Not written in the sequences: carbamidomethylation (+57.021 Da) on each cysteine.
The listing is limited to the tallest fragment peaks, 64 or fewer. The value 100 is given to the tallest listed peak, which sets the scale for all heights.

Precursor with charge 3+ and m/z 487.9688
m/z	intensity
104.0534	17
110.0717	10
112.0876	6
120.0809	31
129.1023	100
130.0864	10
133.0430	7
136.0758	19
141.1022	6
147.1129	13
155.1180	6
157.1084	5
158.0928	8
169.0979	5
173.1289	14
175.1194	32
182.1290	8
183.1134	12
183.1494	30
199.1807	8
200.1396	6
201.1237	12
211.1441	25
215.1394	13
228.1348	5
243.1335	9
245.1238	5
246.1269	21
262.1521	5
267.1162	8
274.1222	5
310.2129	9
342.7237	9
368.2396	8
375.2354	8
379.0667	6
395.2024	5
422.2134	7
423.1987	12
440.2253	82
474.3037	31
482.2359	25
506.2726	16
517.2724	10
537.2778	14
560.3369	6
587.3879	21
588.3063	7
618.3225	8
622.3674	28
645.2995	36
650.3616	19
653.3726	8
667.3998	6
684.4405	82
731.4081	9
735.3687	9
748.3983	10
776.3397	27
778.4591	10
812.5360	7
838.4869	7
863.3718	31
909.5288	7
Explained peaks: y1 = 175.1194, y2 = 262.1521, y3 = 375.2354, y4 = 474.3037, y5 = 587.3879, y6 = 684.4405, y6 2+ = 342.7237, y7 = 812.5360, b4 = 440.2253, b5 = 537.2778, b6 = 650.3616, b7 = 778.4591, y1-H2O = 157.1084, y1-NH3 = 158.0928, y2-NH3 = 245.1238, b4-H2O = 422.2134, b4-NH3 = 423.1987, a6 = 622.3674, PLV internal = 310.2129, R-NH3 immonium = 112.0876
Peptide call: RPADPLKPLVLSR (confidence 99%)
Modified residues: none; Calculated mass: 1460.8827 Da; Precursor error: +1.3 ppm; Backbone bonds with an ion: 9 of 12; Protein: Dynein regulatory complex protein 10 (IQCD, Q96DY2); Protein positions: 29-41; Species: Homo sapiens

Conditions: The sample was taken from Homo sapiens. Sample details: material: ejaculated spermatozoa. Protease used: trypsin. Ion dissociation was performed by HCD.